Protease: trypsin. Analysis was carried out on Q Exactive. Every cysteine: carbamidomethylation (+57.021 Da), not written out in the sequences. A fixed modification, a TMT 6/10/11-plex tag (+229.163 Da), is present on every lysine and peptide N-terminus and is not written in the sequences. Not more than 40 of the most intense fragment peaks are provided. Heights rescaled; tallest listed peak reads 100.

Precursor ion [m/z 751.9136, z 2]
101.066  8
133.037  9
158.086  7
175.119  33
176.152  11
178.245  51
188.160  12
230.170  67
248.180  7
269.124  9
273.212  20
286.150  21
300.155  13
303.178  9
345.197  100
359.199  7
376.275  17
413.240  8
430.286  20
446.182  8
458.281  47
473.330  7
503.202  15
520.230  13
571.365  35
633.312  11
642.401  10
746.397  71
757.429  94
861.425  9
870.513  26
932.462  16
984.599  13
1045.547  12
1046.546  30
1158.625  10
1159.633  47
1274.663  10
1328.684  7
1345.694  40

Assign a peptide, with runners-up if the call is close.
1. DLLADLIGCQR | 0.99

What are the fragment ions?
345.197 is b1; 757.429 is b5; 746.397 is y6; 230.170 is tag ion; 458.281 is b2; 571.365 is b3; 175.119 is y1; 870.513 is b6; 286.150 is y2-NH3; 430.286 is a2; 932.462 is y8; 503.202 is y4-NH3; 520.230 is y4; 300.155 is internal LAD; 1045.547 is y9; 633.312 is y5; 642.401 is b4; 1158.625 is y10; 303.178 is y2; 861.425 is y7; 413.240 is internal LLAD; 446.182 is y3-NH3

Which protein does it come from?
Serine/threonine-protein kinase PRP4 homolog (PRP4K, Q13523), residues 954 to 964.